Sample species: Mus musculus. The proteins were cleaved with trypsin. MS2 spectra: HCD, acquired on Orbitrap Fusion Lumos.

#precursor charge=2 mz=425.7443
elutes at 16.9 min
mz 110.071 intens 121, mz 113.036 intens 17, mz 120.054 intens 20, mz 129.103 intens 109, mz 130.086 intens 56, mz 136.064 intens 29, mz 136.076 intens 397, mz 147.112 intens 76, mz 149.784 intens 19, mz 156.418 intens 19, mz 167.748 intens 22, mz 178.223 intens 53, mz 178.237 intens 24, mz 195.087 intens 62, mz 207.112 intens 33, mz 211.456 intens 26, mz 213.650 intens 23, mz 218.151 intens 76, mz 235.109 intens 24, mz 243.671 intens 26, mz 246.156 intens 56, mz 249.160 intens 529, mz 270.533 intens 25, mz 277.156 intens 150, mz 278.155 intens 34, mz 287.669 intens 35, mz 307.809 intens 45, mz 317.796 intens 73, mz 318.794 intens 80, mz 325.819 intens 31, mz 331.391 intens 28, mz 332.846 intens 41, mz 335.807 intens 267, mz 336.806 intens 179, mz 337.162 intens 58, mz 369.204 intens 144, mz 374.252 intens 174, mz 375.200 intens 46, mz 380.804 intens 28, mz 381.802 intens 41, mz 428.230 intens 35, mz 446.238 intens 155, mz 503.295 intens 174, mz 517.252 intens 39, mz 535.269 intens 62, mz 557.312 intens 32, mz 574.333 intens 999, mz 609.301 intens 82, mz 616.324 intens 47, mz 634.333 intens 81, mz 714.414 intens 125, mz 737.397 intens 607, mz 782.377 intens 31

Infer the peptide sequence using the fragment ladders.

Precursor m/z 425.7443, charge 2+, neutral mass 849.474 Da.

y ions, from the C-terminus, starting at water plus a proton (19.018):
y1 147.112: +128.094 = K
y3 374.252: +227.140 = maybe A + R, or L/I + N, or Q + V; order not shown
y4 503.295: +129.043 = E
y5 574.333: +71.038 = A
y6 737.397: +163.064 = Y
The last y ion falls 113.08 short of MH+, which corresponds to L/I

From these steps alone: LYAE<gap 227.140>K. Each L may be isoleucine.

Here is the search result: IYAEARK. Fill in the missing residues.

AR accounts for the 227.140 gap (calc. 227.138).
Whole peptide: calculated 849.471 Da, measured 849.474.

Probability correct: 98%
Assigned peaks:
y1 147.112
y3 374.252
y4 503.295
y5 574.333
y5^2+ 287.669
y6 737.397
y6^2+ 369.204
b2 277.156
y1-H2O 129.103
y1-NH3 130.086
y5-NH3 557.312
a2 249.160
int(YA-CO) 207.112
int(YA) 235.109
int(AEAR) 428.230
immonium Y 136.076